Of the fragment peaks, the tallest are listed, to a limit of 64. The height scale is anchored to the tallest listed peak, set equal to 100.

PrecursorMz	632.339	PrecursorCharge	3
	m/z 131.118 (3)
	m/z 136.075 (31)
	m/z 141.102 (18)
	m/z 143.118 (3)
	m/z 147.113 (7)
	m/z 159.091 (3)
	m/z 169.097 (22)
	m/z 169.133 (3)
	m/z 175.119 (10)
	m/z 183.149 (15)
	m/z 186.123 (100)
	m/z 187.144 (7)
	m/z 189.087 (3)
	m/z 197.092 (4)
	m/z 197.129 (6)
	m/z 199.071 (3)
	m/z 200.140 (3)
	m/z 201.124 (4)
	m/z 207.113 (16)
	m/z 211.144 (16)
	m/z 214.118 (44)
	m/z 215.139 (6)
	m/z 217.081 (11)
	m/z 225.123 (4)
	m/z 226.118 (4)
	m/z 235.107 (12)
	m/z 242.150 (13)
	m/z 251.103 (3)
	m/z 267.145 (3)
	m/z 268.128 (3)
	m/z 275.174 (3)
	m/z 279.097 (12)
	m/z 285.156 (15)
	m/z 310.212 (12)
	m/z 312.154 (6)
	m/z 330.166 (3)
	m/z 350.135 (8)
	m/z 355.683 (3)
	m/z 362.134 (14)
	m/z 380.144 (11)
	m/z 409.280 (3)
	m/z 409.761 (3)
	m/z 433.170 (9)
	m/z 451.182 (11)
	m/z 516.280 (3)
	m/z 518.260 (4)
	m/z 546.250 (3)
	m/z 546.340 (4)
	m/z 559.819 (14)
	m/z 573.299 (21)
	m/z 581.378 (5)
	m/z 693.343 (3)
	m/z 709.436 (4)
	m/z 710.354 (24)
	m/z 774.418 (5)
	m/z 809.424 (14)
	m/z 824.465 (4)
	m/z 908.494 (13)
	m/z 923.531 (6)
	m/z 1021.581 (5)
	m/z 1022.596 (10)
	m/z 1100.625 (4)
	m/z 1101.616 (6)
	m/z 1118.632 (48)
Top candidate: NVAYDTLPIVVHGNGPTK (confident)
Elemental formula: C85H135N23O26
Calculated mass: 1893.9949 Da
Bond coverage: 10 of 17
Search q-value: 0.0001
Protein's organism: Homo sapiens
Annotated peaks:
	m/z 131.118 (3) <unknown>
	m/z 136.075 (31) <imm. Y>
	m/z 141.102 (18) <unknown>
	m/z 143.118 (3) <unknown>
	m/z 147.113 (7) <y1>
	m/z 159.091 (3) <unknown>
	m/z 169.097 (22) <unknown>
	m/z 169.133 (3) <unknown>
	m/z 175.119 (10) <unknown>
	m/z 183.149 (15) <int. LP-CO>
	m/z 186.123 (100) <a2>
	m/z 187.144 (7) <int. TL-CO>
	m/z 189.087 (3) <int. DT-CO>
	m/z 197.092 (4) <b2-NH3>
	m/z 197.129 (6) <int. TL-H2O>
	m/z 199.071 (3) <int. DT-H2O>
	m/z 200.140 (3) <unknown>
	m/z 201.124 (4) <unknown>
	m/z 207.113 (16) <int. AY-CO>
	m/z 211.144 (16) <int. LP>
	m/z 214.118 (44) <b2>
	m/z 215.139 (6) <int. TL>
	m/z 217.081 (11) <int. DT>
	m/z 225.123 (4) <unknown>
	m/z 226.118 (4) <unknown>
	m/z 235.107 (12) <int. AY>
	m/z 242.150 (13) <unknown>
	m/z 251.103 (3) <int. YD-CO>
	m/z 267.145 (3) <b3-H2O>
	m/z 268.128 (3) <b3-NH3>
	m/z 275.174 (3) <unknown>
	m/z 279.097 (12) <int. YD>
	m/z 285.156 (15) <b3>
	m/z 310.212 (12) <int. PIV>
	m/z 312.154 (6) <int. DTL-H2O>
	m/z 330.166 (3) <int. DTL>
	m/z 350.135 (8) <int. AYD>
	m/z 355.683 (3) <y7++>
	m/z 362.134 (14) <int. YDT-H2O>
	m/z 380.144 (11) <int. YDT>
	m/z 409.280 (3) <int. PIVV>
	m/z 409.761 (3) <unknown>
	m/z 433.170 (9) <unknown>
	m/z 451.182 (11) <int. AYDT>
	m/z 516.280 (3) <y5>
	m/z 518.260 (4) <unknown>
	m/z 546.250 (3) <unknown>
	m/z 546.340 (4) <int. PIVVH>
	m/z 559.819 (14) <y11++>
	m/z 573.299 (21) <y6>
	m/z 581.378 (5) <unknown>
	m/z 693.343 (3) <unknown>
	m/z 709.436 (4) <unknown>
	m/z 710.354 (24) <y7>
	m/z 774.418 (5) <unknown>
	m/z 809.424 (14) <y8>
	m/z 824.465 (4) <unknown>
	m/z 908.494 (13) <y9>
	m/z 923.531 (6) <unknown>
	m/z 1021.581 (5) <y10>
	m/z 1022.596 (10) <unknown>
	m/z 1100.625 (4) <y11-H2O>
	m/z 1101.616 (6) <unknown>
	m/z 1118.632 (48) <y11>
Probable second peptide in the scan: LQVVDQPLPVR, charge 2, m/z 632.37; its peaks: y1 175.119, b2 242.150, y5 581.378, y6 709.436, y7 824.465, y8 923.531, y9 1022.596

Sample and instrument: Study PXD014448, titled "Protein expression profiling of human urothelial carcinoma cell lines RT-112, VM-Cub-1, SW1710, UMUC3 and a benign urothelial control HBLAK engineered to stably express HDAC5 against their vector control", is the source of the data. Taxonomy: Homo sapiens. Conditions of this sample: strain: HBLAK; material: cultured cells; genotype: empty vector control; health: benign urothelial; medium: CnT-Prime epithelial culture medium. Proteins were digested with trypsin. Fragment spectra were generated by HCD and measured on Q Exactive.